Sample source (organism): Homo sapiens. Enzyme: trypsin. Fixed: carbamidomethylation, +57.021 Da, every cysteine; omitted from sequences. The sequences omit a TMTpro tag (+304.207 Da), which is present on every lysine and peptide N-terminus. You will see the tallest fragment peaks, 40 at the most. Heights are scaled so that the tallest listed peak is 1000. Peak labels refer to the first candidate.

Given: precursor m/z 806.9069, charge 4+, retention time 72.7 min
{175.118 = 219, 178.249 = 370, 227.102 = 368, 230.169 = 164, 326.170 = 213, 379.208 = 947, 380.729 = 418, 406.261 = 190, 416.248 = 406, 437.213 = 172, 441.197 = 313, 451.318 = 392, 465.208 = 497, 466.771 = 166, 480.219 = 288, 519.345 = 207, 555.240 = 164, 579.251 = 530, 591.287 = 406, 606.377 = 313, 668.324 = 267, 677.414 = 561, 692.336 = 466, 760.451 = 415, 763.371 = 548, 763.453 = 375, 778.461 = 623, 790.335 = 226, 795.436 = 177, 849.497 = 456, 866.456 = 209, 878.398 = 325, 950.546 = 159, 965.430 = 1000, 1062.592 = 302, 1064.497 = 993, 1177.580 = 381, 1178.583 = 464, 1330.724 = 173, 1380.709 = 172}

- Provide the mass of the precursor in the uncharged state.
  Subtract 1.00728 from the m/z and multiply the result by 4: 3223.598 Da.

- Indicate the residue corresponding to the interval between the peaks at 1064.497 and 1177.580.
  Delta = 113.083; match: leucine or isoleucine (L/I) (residue mass 113.084).

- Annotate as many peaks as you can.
  175.12	y1 +R
379.21	y3 +GF
591.29	y5 +PD
692.34	y6 +T
763.37	y7 +A
878.40	y8 +D
965.43	y9 +S
1064.50	y10 +V
1177.58	y11 +L
406.26	b1 +T
519.35	b2 +I
606.38	b3 +S
677.41	b4 +A
778.46	b5 +T
849.50	b6 +A
950.55	b7 +T
1380.71	b11
760.45	b5-H2O
227.10	internal-EP
326.17	internal-PEV
441.20	internal-PEVD
555.24	internal-PEVDN
668.32	internal-PEVDNL
1178.58	y11 isotope

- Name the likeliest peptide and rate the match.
  TISATATTEAEPEVDNLLVSDATPDGFR
Estimated probability: 0.99

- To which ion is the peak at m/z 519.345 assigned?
  The ion b2 gives the peak at m/z 519.345; it corresponds to the first 2 residues (TI), charge 1+.

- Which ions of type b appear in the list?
  b1, b2, b3, b4, b5, b6, b7 and b11.

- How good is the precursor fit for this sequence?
  Theoretical m/z 806.9087; mass error -2.2 ppm.